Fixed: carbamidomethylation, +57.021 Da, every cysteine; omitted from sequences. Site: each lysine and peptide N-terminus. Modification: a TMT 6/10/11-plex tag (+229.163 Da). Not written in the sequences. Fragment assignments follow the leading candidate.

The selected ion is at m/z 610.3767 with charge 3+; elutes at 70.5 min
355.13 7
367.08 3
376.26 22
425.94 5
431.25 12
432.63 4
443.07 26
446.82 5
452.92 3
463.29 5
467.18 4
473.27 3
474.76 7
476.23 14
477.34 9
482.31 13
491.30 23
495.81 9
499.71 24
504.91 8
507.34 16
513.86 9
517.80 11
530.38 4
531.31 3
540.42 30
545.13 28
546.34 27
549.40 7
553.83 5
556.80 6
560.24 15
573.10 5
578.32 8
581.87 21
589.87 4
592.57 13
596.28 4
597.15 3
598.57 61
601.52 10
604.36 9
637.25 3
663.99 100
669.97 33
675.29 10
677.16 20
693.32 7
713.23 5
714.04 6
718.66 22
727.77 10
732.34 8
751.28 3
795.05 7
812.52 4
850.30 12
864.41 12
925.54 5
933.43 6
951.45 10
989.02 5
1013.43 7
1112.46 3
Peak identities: b11²⁺ = 669.97; b9-H2O²⁺ = 540.42; y2 = 491.30; y1 = 376.26; b12-H2O²⁺ = 718.66; b12²⁺ = 727.77; b8²⁺ = 513.86; y3 = 604.36; b8-H2O²⁺ = 504.91; y4 = 732.34; b9²⁺ = 549.40; b7 = 925.54; b7²⁺ = 463.29; b6 = 812.52; y6²⁺ = 452.92
First choice: AISTPIITAQLDK
Estimated confidence: 90%
Alternative assignments: nothing close
Formula: C77[13C]8H147N17[15N]2O24; Monoisotopic mass: 1828.1075 Da; Mass error: +0.4 ppm; Explained intensity: 25%; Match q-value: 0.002; Source protein: DNA-directed RNA polymerase subunit (Polr3a, B2RXC6); Location: 1079-1091; Measured neutral mass: 1828.108 Da; Order not shown by the fragments: A1-I6

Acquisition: organism=Mus musculus. Sample conditions: material: liver; strain: Collaborative Cross inbred strains (mixed); mixed: 10 Collaborative Cross mice of both sexes plus pooled reference channel. The digestion used trypsin. Data were collected with CID fragmentation on Orbitrap Fusion Lumos. MS2 resolution: low (0.5 m/z tolerance).